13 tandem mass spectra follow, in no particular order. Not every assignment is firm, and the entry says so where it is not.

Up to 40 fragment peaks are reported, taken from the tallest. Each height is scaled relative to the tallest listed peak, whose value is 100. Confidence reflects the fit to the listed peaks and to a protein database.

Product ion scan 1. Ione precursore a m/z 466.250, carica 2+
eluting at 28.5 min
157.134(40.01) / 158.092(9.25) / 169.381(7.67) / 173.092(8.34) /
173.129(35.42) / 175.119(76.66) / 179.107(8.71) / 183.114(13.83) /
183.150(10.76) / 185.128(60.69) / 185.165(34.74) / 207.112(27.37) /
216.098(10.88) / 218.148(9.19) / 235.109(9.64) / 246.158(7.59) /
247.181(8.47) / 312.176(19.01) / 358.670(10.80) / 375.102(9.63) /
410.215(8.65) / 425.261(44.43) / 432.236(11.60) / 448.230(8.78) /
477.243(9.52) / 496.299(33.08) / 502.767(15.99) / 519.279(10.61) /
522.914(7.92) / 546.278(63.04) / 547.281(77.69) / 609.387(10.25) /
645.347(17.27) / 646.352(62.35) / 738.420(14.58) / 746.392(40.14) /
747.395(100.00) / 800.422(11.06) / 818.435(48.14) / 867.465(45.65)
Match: LATVNWAR as its M+1 isotope
Confidence: 0.90
Not ruled out: nothing close
Cleavages seen: 6 of 7
Order taken from the database: L1-A2
Assigned peaks:
157.134(40.01) (a2) / 158.092(9.25) (y1-NH3) / 169.381(7.67) (?) / 173.092(8.34) (?) /
173.129(35.42) (?) / 175.119(76.66) (y1) / 179.107(8.71) (?) / 183.114(13.83) (?) /
183.150(10.76) (?) / 185.128(60.69) (b2) / 185.165(34.74) (?) / 207.112(27.37) (?) /
216.098(10.88) (?) / 218.148(9.19) (?) / 235.109(9.64) (?) / 246.158(7.59) (y2) /
247.181(8.47) (?) / 312.176(19.01) (?) / 358.670(10.80) (?) / 375.102(9.63) (?) /
410.215(8.65) (?) / 425.261(44.43) (?) / 432.236(11.60) (y3) / 448.230(8.78) (?) /
477.243(9.52) (?) / 496.299(33.08) (?) / 502.767(15.99) (?) / 519.279(10.61) (?) /
522.914(7.92) (?) / 546.278(63.04) (y4) / 547.281(77.69) (y4+i) / 609.387(10.25) (?) /
645.347(17.27) (y5) / 646.352(62.35) (y5+i) / 738.420(14.58) (?) / 746.392(40.14) (y6) /
747.395(100.00) (y6+i) / 800.422(11.06) (?) / 818.435(48.14) (?) / 867.465(45.65) (?)

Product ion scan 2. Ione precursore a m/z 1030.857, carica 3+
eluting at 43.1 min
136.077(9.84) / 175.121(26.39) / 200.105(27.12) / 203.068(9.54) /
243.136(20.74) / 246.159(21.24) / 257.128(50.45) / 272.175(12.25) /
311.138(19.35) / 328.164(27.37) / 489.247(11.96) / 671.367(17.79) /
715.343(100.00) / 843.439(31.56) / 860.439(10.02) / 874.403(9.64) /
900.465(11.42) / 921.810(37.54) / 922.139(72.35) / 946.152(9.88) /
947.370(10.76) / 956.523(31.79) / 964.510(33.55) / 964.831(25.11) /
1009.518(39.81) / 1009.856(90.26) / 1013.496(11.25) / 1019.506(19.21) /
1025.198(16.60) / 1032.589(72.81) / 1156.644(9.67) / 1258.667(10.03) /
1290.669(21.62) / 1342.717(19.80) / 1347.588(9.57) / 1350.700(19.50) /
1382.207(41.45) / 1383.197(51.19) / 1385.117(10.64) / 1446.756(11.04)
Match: AQGAPSPSAHM[+15.9949]NLSALAEGQTVLKPEGGEAR
Confidence: 0.90
Not ruled out: nothing close
Cleavages seen: 11 of 30
Order taken from the database: A1-Q2, P5-E18, G19-Q20, T21-V22, P25-E26, G27-E29
Assigned peaks:
136.077(9.84) (?) / 175.121(26.39) (y1) / 200.105(27.12) (b2) / 203.068(9.54) (?) /
243.136(20.74) (?) / 246.159(21.24) (y2) / 257.128(50.45) (b3) / 272.175(12.25) (?) /
311.138(19.35) (b4-NH3) / 328.164(27.37) (b4) / 489.247(11.96) (y5) / 671.367(17.79) (y13^2) /
715.343(100.00) (y7) / 843.439(31.56) (y8) / 860.439(10.02) (?) / 874.403(9.64) (?) /
900.465(11.42) (?) / 921.810(37.54) (?) / 922.139(72.35) (?) / 946.152(9.88) (?) /
947.370(10.76) (?) / 956.523(31.79) (y9) / 964.510(33.55) (?) / 964.831(25.11) (?) /
1009.518(39.81) (parent-CH4SO^3) / 1009.856(90.26) (parent-CH4SO^3+i) / 1013.496(11.25) (?) / 1019.506(19.21) (?) /
1025.198(16.60) (?) / 1032.589(72.81) (?) / 1156.644(9.67) (y11) / 1258.667(10.03) (?) /
1290.669(21.62) (?) / 1342.717(19.80) (?) / 1347.588(9.57) (?) / 1350.700(19.50) (?) /
1382.207(41.45) (y27^2) / 1383.197(51.19) (?) / 1385.117(10.64) (?) / 1446.756(11.04) (?)

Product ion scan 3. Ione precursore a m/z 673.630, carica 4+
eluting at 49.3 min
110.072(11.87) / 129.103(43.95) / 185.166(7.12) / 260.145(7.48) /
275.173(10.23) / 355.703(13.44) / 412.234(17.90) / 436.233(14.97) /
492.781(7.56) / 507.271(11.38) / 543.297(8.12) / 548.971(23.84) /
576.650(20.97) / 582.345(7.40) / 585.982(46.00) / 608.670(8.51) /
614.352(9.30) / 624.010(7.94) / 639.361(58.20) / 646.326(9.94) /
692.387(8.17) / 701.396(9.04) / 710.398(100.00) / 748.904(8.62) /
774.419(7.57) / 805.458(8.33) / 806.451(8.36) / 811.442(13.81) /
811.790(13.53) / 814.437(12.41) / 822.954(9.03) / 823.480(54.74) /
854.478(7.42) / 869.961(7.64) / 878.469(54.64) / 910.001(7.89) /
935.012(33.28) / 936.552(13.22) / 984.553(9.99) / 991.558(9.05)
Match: MKDSALKVLYLHNNQLLAGGLHAGK
Confidence: 0.99
Not ruled out: nothing close
Cleavages seen: 12 of 24
Order taken from the database: M1-K2, D3-L6, L9-N14, G20-L21, A23-K25
Assigned peaks:
110.072(11.87) (Imm-H) / 129.103(43.95) (y1-H2O) / 185.166(7.12) (?) / 260.145(7.48) (b2) /
275.173(10.23) (y3) / 355.703(13.44) (y8^2) / 412.234(17.90) (y4) / 436.233(14.97) (?) /
492.781(7.56) (?) / 507.271(11.38) (?) / 543.297(8.12) (b14^3) / 548.971(23.84) (?) /
576.650(20.97) (?) / 582.345(7.40) (y6) / 585.982(46.00) (b15^3) / 608.670(8.51) (?) /
614.352(9.30) (?) / 624.010(7.94) (?) / 639.361(58.20) (y7) / 646.326(9.94) (b6) /
692.387(8.17) (?) / 701.396(9.04) (?) / 710.398(100.00) (y8) / 748.904(8.62) (b13-NH3^2) /
774.419(7.57) (b7) / 805.458(8.33) (?) / 806.451(8.36) (b22^3) / 811.442(13.81) (?) /
811.790(13.53) (?) / 814.437(12.41) (b14^2) / 822.954(9.03) (?) / 823.480(54.74) (y9) /
854.478(7.42) (?) / 869.961(7.64) (b15-NH3^2) / 878.469(54.64) (b15^2) / 910.001(7.89) (y17^2) /
935.012(33.28) (b16^2) / 936.552(13.22) (?) / 984.553(9.99) (?) / 991.558(9.05) (b17^2)

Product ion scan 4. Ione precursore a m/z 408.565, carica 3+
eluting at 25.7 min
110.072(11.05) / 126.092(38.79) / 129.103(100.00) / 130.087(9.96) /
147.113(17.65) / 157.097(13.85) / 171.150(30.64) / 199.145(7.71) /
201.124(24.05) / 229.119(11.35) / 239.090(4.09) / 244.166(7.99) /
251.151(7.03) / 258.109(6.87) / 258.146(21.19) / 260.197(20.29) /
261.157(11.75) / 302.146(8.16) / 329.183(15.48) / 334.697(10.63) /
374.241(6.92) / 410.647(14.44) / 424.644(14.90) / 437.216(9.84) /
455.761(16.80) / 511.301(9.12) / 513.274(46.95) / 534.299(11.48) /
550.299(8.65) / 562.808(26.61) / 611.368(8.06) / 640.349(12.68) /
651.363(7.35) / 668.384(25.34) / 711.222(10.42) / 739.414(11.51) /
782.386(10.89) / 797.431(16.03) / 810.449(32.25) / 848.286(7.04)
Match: [+42.0106]-GVSKAVEHINK
Confidence: 0.90
Not ruled out: GVSK[+42.0106]AVEHINK 0.10
Same sequence; the site is what is uncertain.
Cleavages seen: 7 of 10
Order taken from the database: G1-K4
Assigned peaks for the leading candidate:
110.072(11.05) (Imm-H) / 126.092(38.79) (?) / 129.103(100.00) (y1-H2O) / 130.087(9.96) (y1-NH3) /
147.113(17.65) (y1) / 157.097(13.85) (?) / 171.150(30.64) (?) / 199.145(7.71) (?) /
201.124(24.05) (?) / 229.119(11.35) (?) / 239.090(4.09) (?) / 244.166(7.99) (?) /
251.151(7.03) (?) / 258.109(6.87) (?) / 258.146(21.19) (a3) / 260.197(20.29) (?) /
261.157(11.75) (y2) / 302.146(8.16) (?) / 329.183(15.48) (?) / 334.697(10.63) (?) /
374.241(6.92) (y3) / 410.647(14.44) (?) / 424.644(14.90) (?) / 437.216(9.84) (internal AVEH) /
455.761(16.80) (?) / 511.301(9.12) (y4) / 513.274(46.95) (?) / 534.299(11.48) (?) /
550.299(8.65) (?) / 562.808(26.61) (?) / 611.368(8.06) (?) / 640.349(12.68) (y5) /
651.363(7.35) (?) / 668.384(25.34) (?) / 711.222(10.42) (?) / 739.414(11.51) (y6) /
782.386(10.89) (?) / 797.431(16.03) (?) / 810.449(32.25) (y7) / 848.286(7.04) (?)

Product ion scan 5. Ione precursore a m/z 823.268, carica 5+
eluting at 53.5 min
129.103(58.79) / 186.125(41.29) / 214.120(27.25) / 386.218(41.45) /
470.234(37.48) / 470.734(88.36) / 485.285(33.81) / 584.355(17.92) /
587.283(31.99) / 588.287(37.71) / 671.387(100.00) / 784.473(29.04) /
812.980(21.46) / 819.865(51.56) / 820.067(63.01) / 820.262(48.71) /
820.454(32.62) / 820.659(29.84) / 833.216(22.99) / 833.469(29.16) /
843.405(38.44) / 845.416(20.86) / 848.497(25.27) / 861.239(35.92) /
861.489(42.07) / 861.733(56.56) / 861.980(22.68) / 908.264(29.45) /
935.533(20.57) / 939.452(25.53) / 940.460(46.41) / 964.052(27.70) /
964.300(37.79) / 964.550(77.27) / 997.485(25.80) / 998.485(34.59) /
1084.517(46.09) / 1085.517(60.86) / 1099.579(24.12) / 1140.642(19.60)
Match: MKDSALKVLYLHNNQLLAGGLHAGKVIKGEEISVVPNR
Confidence: 0.60
Not ruled out: nothing close
Assigned peaks:
129.103(58.79) (?) / 186.125(41.29) (?) / 214.120(27.25) (?) / 386.218(41.45) (y3) /
470.234(37.48) (?) / 470.734(88.36) (?) / 485.285(33.81) (y4) / 584.355(17.92) (y5) /
587.283(31.99) (?) / 588.287(37.71) (?) / 671.387(100.00) (y6) / 784.473(29.04) (y7) /
812.980(21.46) (y15^2) / 819.865(51.56) (parent-NH3^5) / 820.067(63.01) (parent-NH3^5+i) / 820.262(48.71) (parent-NH3^5+2i) /
820.454(32.62) (?) / 820.659(29.84) (?) / 833.216(22.99) (?) / 833.469(29.16) (?) /
843.405(38.44) (?) / 845.416(20.86) (?) / 848.497(25.27) (y16^2) / 861.239(35.92) (?) /
861.489(42.07) (?) / 861.733(56.56) (?) / 861.980(22.68) (?) / 908.264(29.45) (?) /
935.533(20.57) (?) / 939.452(25.53) (?) / 940.460(46.41) (?) / 964.052(27.70) (?) /
964.300(37.79) (?) / 964.550(77.27) (y18-H2O^2) / 997.485(25.80) (?) / 998.485(34.59) (?) /
1084.517(46.09) (?) / 1085.517(60.86) (?) / 1099.579(24.12) (y10) / 1140.642(19.60) (b21^2)

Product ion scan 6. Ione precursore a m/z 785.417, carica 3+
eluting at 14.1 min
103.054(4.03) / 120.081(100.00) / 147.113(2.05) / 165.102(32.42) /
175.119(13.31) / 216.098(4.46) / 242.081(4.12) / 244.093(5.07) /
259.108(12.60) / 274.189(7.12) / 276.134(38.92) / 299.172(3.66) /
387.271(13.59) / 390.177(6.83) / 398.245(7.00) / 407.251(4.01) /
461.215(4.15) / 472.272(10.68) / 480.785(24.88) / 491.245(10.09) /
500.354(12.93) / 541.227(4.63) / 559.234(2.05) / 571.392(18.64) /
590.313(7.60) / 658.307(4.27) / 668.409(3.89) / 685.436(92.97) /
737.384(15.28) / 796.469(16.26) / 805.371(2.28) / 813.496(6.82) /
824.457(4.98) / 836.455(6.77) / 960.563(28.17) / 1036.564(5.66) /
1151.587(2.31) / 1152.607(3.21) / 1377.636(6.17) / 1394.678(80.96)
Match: KRTTVM[+15.9949]VKNEDSLVFVQTDK
Confidence: 0.90
Not ruled out: nothing close
Cleavages seen: 8 of 19
Order taken from the database: K1-K8, N9-E10, S12-L13, Q17-D19
Assigned peaks:
103.054(4.03) (?) / 120.081(100.00) (Imm-F) / 147.113(2.05) (y1) / 165.102(32.42) (?) /
175.119(13.31) (?) / 216.098(4.46) (internal NE-CO) / 242.081(4.12) (?) / 244.093(5.07) (internal NE) /
259.108(12.60) (?) / 274.189(7.12) (?) / 276.134(38.92) (?) / 299.172(3.66) (?) /
387.271(13.59) (?) / 390.177(6.83) (?) / 398.245(7.00) (?) / 407.251(4.01) (?) /
461.215(4.15) (?) / 472.272(10.68) (b8-NH3^2) / 480.785(24.88) (b8^2) / 491.245(10.09) (y4) /
500.354(12.93) (?) / 541.227(4.63) (?) / 559.234(2.05) (?) / 571.392(18.64) (?) /
590.313(7.60) (y5) / 658.307(4.27) (?) / 668.409(3.89) (?) / 685.436(92.97) (?) /
737.384(15.28) (y6) / 796.469(16.26) (?) / 805.371(2.28) (?) / 813.496(6.82) (?) /
824.457(4.98) (?) / 836.455(6.77) (y7) / 960.563(28.17) (b8) / 1036.564(5.66) (y9) /
1151.587(2.31) (y10) / 1152.607(3.21) (?) / 1377.636(6.17) (?) / 1394.678(80.96) (y12)

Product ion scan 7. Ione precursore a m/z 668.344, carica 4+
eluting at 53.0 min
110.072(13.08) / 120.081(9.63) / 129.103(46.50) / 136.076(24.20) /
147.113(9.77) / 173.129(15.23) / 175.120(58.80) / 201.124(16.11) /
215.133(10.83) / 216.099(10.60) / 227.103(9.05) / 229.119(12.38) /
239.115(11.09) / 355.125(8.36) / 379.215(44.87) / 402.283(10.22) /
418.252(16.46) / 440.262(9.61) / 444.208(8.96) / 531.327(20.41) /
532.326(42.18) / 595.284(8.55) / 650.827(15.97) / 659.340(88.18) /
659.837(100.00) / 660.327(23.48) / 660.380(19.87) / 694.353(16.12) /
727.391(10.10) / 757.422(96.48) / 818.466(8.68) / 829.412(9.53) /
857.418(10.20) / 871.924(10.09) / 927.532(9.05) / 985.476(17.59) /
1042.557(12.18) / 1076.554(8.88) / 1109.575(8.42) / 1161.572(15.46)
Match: LDAGHTVYQVSQAEKDAVPEEVKR as its M+1 isotope
Confidence: 0.90
Not ruled out: nothing close
Cleavages seen: 11 of 23
Order taken from the database: L1-D2, A3-T6, V10-K15, A17-V18, P19-E20, V22-K23
Assigned peaks:
110.072(13.08) (Imm-H) / 120.081(9.63) (?) / 129.103(46.50) (?) / 136.076(24.20) (Imm-Y) /
147.113(9.77) (?) / 173.129(15.23) (?) / 175.120(58.80) (y1) / 201.124(16.11) (a2) /
215.133(10.83) (?) / 216.099(10.60) (internal SQ) / 227.103(9.05) (internal PE) / 229.119(12.38) (b2) /
239.115(11.09) (internal HT) / 355.125(8.36) (?) / 379.215(44.87) (y6^2) / 402.283(10.22) (y3) /
418.252(16.46) (?) / 440.262(9.61) (?) / 444.208(8.96) (internal AEKD) / 531.327(20.41) (y4) /
532.326(42.18) (y4+i) / 595.284(8.55) (b6) / 650.827(15.97) (?) / 659.340(88.18) (y17^3) /
659.837(100.00) (?) / 660.327(23.48) (?) / 660.380(19.87) (?) / 694.353(16.12) (b7) /
727.391(10.10) (?) / 757.422(96.48) (y6) / 818.466(8.68) (?) / 829.412(9.53) (?) /
857.418(10.20) (b8) / 871.924(10.09) (b16^2) / 927.532(9.05) (y8) / 985.476(17.59) (b9) /
1042.557(12.18) (y9) / 1076.554(8.88) (?) / 1109.575(8.42) (?) / 1161.572(15.46) (?)

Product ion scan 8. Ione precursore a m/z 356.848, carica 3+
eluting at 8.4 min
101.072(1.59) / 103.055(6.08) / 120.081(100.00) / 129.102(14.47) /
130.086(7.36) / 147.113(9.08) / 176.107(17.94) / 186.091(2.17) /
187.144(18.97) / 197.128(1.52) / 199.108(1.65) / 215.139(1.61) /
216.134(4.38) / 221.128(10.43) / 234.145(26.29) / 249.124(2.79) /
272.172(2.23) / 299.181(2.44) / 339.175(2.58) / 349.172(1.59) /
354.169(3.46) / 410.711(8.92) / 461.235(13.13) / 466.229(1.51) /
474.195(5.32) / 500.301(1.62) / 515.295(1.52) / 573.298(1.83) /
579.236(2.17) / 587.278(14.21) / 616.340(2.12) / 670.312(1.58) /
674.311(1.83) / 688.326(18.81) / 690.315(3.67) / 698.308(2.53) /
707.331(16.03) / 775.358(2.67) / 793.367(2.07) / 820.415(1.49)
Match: FTISRDDSK
Confidence: 0.55
Not ruled out: FTISRDN[+0.9840]SK 0.35
Different peptides fit this precursor.
Assigned peaks for the leading candidate:
101.072(1.59) (?) / 103.055(6.08) (?) / 120.081(100.00) (Imm-F) / 129.102(14.47) (y1-H2O) /
130.086(7.36) (y1-NH3) / 147.113(9.08) (y1) / 176.107(17.94) (?) / 186.091(2.17) (?) /
187.144(18.97) (internal TI-CO) / 197.128(1.52) (internal TI-H2O) / 199.108(1.65) (?) / 215.139(1.61) (internal TI) /
216.134(4.38) (y2-H2O) / 221.128(10.43) (a2) / 234.145(26.29) (y2) / 249.124(2.79) (b2) /
272.172(2.23) (?) / 299.181(2.44) (?) / 339.175(2.58) (?) / 349.172(1.59) (y3) /
354.169(3.46) (y6^2) / 410.711(8.92) (y7^2) / 461.235(13.13) (y8^2) / 466.229(1.51) (?) /
474.195(5.32) (internal SRDD) / 500.301(1.62) (?) / 515.295(1.52) (?) / 573.298(1.83) (?) /
579.236(2.17) (?) / 587.278(14.21) (?) / 616.340(2.12) (?) / 670.312(1.58) (?) /
674.311(1.83) (?) / 688.326(18.81) (?) / 690.315(3.67) (?) / 698.308(2.53) (?) /
707.331(16.03) (y6) / 775.358(2.67) (?) / 793.367(2.07) (?) / 820.415(1.49) (y7)

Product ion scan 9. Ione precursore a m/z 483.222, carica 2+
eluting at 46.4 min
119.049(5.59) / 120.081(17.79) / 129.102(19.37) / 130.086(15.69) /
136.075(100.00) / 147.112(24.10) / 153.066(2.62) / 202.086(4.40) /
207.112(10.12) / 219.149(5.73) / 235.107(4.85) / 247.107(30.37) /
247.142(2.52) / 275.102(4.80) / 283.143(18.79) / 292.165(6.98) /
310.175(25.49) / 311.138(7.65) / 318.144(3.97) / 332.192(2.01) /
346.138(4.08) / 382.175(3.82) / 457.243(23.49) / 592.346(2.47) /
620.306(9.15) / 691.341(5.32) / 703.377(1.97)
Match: [-17.0265]-QYAYFYK
Confidence: 0.99
Not ruled out: nothing close
Cleavages seen: 5 of 6
Order taken from the database: Q1-Y2
Assigned peaks:
119.049(5.59) (?) / 120.081(17.79) (Imm-F) / 129.102(19.37) (y1-H2O) / 130.086(15.69) (y1-NH3) /
136.075(100.00) (Imm-Y) / 147.112(24.10) (y1) / 153.066(2.62) (?) / 202.086(4.40) (?) /
207.112(10.12) (internal YA-CO) / 219.149(5.73) (?) / 235.107(4.85) (internal YA) / 247.107(30.37) (a2) /
247.142(2.52) (?) / 275.102(4.80) (b2) / 283.143(18.79) (internal YF-CO) / 292.165(6.98) (y2-H2O) /
310.175(25.49) (y2) / 311.138(7.65) (internal YF) / 318.144(3.97) (a3) / 332.192(2.01) (?) /
346.138(4.08) (b3) / 382.175(3.82) (internal AYF) / 457.243(23.49) (y3) / 592.346(2.47) (?) /
620.306(9.15) (y4) / 691.341(5.32) (y5) / 703.377(1.97) (?)

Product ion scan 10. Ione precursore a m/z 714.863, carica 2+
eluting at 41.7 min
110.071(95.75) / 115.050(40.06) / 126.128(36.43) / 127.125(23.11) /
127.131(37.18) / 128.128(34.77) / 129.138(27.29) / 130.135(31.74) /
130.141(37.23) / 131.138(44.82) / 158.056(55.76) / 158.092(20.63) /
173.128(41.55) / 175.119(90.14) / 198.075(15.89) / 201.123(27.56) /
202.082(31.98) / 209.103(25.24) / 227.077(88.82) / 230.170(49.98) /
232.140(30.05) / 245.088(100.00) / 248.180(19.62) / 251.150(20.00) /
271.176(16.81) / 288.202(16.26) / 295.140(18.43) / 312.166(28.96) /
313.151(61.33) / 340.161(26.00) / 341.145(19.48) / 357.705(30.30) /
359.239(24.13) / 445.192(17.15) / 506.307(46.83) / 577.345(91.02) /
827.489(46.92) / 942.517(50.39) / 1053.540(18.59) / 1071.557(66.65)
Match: [+43.0058]-NSIEDIHAFAIR
Confidence: 0.99
Not ruled out: nothing close
Cleavages seen: 11 of 11
Order taken from the database: none
Assigned peaks:
110.071(95.75) (Imm-H) / 115.050(40.06) (?) / 126.128(36.43) (?) / 127.125(23.11) (?) /
127.131(37.18) (?) / 128.128(34.77) (?) / 129.138(27.29) (?) / 130.135(31.74) (?) /
130.141(37.23) (?) / 131.138(44.82) (?) / 158.056(55.76) (b1) / 158.092(20.63) (y1-NH3) /
173.128(41.55) (internal SI-CO) / 175.119(90.14) (y1) / 198.075(15.89) (?) / 201.123(27.56) (internal SI) /
202.082(31.98) (?) / 209.103(25.24) (internal HA) / 227.077(88.82) (b2-H2O) / 230.170(49.98) (?) /
232.140(30.05) (?) / 245.088(100.00) (b2) / 248.180(19.62) (?) / 251.150(20.00) (internal IH) /
271.176(16.81) (y2-NH3) / 288.202(16.26) (y2) / 295.140(18.43) (?) / 312.166(28.96) (?) /
313.151(61.33) (?) / 340.161(26.00) (b3-H2O) / 341.145(19.48) (b3-NH3) / 357.705(30.30) (y6^2) /
359.239(24.13) (y3) / 445.192(17.15) (internal SIED) / 506.307(46.83) (y4) / 577.345(91.02) (y5) /
827.489(46.92) (y7) / 942.517(50.39) (y8) / 1053.540(18.59) (y9-H2O) / 1071.557(66.65) (y9)

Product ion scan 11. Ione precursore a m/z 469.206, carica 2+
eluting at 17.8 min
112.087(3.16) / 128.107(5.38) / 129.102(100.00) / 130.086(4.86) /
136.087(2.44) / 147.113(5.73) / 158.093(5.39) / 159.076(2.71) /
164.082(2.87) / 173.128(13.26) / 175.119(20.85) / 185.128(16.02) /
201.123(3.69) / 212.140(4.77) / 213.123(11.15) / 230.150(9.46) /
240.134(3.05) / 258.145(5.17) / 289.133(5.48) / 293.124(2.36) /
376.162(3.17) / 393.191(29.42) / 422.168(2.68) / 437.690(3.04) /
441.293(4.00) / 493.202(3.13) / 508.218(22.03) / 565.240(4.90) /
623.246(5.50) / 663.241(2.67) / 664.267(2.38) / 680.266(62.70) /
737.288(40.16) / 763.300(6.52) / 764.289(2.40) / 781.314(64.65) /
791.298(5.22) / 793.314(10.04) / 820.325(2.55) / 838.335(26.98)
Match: [+43.0058]-ITGDDSMR
Confidence: 0.99
Not ruled out: nothing close
Cleavages seen: 6 of 7
Order taken from the database: S6-M7
Assigned peaks:
112.087(3.16) (Imm-R-NH3) / 128.107(5.38) (?) / 129.102(100.00) (a1) / 130.086(4.86) (?) /
136.087(2.44) (?) / 147.113(5.73) (?) / 158.093(5.39) (y1-NH3) / 159.076(2.71) (internal TG) /
164.082(2.87) (?) / 173.128(13.26) (?) / 175.119(20.85) (y1) / 185.128(16.02) (?) /
201.123(3.69) (?) / 212.140(4.77) (?) / 213.123(11.15) (?) / 230.150(9.46) (a2) /
240.134(3.05) (b2-H2O) / 258.145(5.17) (b2) / 289.133(5.48) (y2-NH3) / 293.124(2.36) (?) /
376.162(3.17) (y3-NH3) / 393.191(29.42) (y3) / 422.168(2.68) (?) / 437.690(3.04) (?) /
441.293(4.00) (?) / 493.202(3.13) (?) / 508.218(22.03) (y4) / 565.240(4.90) (?) /
623.246(5.50) (y5) / 663.241(2.67) (y6-NH3) / 664.267(2.38) (?) / 680.266(62.70) (y6) /
737.288(40.16) (?) / 763.300(6.52) (?) / 764.289(2.40) (y7-NH3) / 781.314(64.65) (y7) /
791.298(5.22) (?) / 793.314(10.04) (?) / 820.325(2.55) (?) / 838.335(26.98) (?)

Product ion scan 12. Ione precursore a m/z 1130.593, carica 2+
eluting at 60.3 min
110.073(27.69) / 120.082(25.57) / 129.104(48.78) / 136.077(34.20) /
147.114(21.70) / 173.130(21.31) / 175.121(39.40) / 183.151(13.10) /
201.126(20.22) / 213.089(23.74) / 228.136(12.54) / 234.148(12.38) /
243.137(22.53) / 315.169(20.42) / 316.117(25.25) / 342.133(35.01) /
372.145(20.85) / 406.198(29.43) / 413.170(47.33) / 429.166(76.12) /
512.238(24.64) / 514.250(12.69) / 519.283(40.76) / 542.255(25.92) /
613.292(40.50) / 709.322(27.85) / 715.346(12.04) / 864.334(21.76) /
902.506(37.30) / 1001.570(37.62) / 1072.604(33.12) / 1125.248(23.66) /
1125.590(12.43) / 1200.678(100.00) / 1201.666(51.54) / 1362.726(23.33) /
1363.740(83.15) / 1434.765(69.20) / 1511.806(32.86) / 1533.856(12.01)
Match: SINPDEAVAYGAAVQAAILSGDK
Confidence: 0.90
Not ruled out: nothing close
Cleavages seen: 12 of 22
Order taken from the database: S1-I2, P4-A7, G11-A12, Q15-I18, S20-D22
Assigned peaks:
110.073(27.69) (?) / 120.082(25.57) (?) / 129.104(48.78) (y1-H2O) / 136.077(34.20) (Imm-Y) /
147.114(21.70) (y1) / 173.130(21.31) (a2) / 175.121(39.40) (?) / 183.151(13.10) (?) /
201.126(20.22) (b2) / 213.089(23.74) (internal PD) / 228.136(12.54) (internal IN) / 234.148(12.38) (?) /
243.137(22.53) (?) / 315.169(20.42) (b3) / 316.117(25.25) (internal DEA) / 342.133(35.01) (internal PDE) /
372.145(20.85) (?) / 406.198(29.43) (y4) / 413.170(47.33) (internal PDEA) / 429.166(76.12) (?) /
512.238(24.64) (internal PDEAV) / 514.250(12.69) (?) / 519.283(40.76) (y5) / 542.255(25.92) (?) /
613.292(40.50) (?) / 709.322(27.85) (b7-H2O) / 715.346(12.04) (?) / 864.334(21.76) (?) /
902.506(37.30) (y9) / 1001.570(37.62) (y10) / 1072.604(33.12) (y11) / 1125.248(23.66) (?) /
1125.590(12.43) (?) / 1200.678(100.00) (y13) / 1201.666(51.54) (?) / 1362.726(23.33) (?) /
1363.740(83.15) (y14) / 1434.765(69.20) (y15) / 1511.806(32.86) (?) / 1533.856(12.01) (y16)

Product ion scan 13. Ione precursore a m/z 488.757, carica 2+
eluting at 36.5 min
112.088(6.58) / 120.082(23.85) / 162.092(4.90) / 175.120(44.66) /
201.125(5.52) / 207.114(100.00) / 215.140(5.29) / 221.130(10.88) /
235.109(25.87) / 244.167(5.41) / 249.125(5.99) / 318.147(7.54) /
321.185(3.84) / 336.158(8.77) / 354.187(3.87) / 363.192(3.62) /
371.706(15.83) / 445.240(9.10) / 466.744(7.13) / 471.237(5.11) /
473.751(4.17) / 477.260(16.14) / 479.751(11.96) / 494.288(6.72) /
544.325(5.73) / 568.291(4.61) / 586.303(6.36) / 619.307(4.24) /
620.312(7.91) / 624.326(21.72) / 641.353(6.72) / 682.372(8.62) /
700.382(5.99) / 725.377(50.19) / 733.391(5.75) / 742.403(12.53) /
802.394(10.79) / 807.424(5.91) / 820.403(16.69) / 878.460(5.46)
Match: SFTFYRR
Confidence: 0.98
Not ruled out: nothing close
Cleavages seen: 5 of 6
Order taken from the database: Y5-R6
Assigned peaks:
112.088(6.58) (Imm-R-NH3) / 120.082(23.85) (Imm-F) / 162.092(4.90) (?) / 175.120(44.66) (y1) /
201.125(5.52) (?) / 207.114(100.00) (a2) / 215.140(5.29) (?) / 221.130(10.88) (internal FT-CO) /
235.109(25.87) (b2) / 244.167(5.41) (?) / 249.125(5.99) (internal FT) / 318.147(7.54) (b3-H2O) /
321.185(3.84) (y4^2) / 336.158(8.77) (b3) / 354.187(3.87) (?) / 363.192(3.62) (y5-NH3^2) /
371.706(15.83) (y5^2) / 445.240(9.10) (y6^2) / 466.744(7.13) (?) / 471.237(5.11) (?) /
473.751(4.17) (?) / 477.260(16.14) (y3-NH3) / 479.751(11.96) (parent-H2O^2) / 494.288(6.72) (y3) /
544.325(5.73) (?) / 568.291(4.61) (internal TFYR) / 586.303(6.36) (?) / 619.307(4.24) (?) /
620.312(7.91) (?) / 624.326(21.72) (y4-NH3) / 641.353(6.72) (y4) / 682.372(8.62) (?) /
700.382(5.99) (?) / 725.377(50.19) (y5-NH3) / 733.391(5.75) (?) / 742.403(12.53) (y5) /
802.394(10.79) (b6) / 807.424(5.91) (?) / 820.403(16.69) (?) / 878.460(5.46) (?)

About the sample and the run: Biological source: Homo sapiens. Digestion was done with trypsin. Fragmentation method: HCD.